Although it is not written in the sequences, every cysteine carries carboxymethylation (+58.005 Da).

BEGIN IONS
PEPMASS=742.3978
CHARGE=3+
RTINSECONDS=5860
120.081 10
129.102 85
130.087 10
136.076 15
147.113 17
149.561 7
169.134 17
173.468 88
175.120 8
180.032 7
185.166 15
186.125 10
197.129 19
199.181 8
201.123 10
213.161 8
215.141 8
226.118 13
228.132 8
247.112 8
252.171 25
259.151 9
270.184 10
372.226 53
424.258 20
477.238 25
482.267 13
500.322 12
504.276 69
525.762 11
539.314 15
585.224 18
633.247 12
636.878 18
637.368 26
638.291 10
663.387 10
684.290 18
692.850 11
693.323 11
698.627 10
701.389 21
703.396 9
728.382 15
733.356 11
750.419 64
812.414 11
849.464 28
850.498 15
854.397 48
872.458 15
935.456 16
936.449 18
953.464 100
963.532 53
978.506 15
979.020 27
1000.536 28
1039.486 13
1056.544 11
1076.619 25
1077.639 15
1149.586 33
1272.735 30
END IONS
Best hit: [Formyl]-LKPDEGGEVPVLNVSYKPQK [0.90]
Modifications: formylation on the N-terminus | Elemental formula: C100H161N25O32 | Matched intensity: 58% | Bonds covered: 12 of 19 | From protein: ATP-binding cassette sub-family E member 1 (ABCE1, P61221) | Location: 396-415 | Species: Homo sapiens | Precursor neutral mass: 2224.172 Da
Matched peaks:
147.113  y1
372.226  y3
500.322  y4
663.387  y5
750.419  y6
963.532  y8
1076.619  y9
1272.735  y11
636.878  y11^2
978.506  y18^2
270.184  b2
482.267  b4
854.397  b8
953.464  b9
477.238  b9^2
525.762  b10^2
1149.586  b11
129.102  y1-H2O
130.087  y1-NH3
252.171  b2-H2O
175.120  b3-H2O^2
935.456  b9-H2O
936.449  b9-NH3
169.134  internal VP-CO
185.166  internal VL-CO
197.129  internal VP
213.161  internal VL
226.118  internal PQ
424.258  internal PVLN
136.076  immonium Y

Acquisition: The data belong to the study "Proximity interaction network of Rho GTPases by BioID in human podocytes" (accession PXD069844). The sample comes from Homo sapiens. Sample details: material: immortalized podocytes, streptavidin pulldown; treatment: BioID bait Cdc42; genotype: wild type. Digestion was done with trypsin. Instrument: Orbitrap Fusion.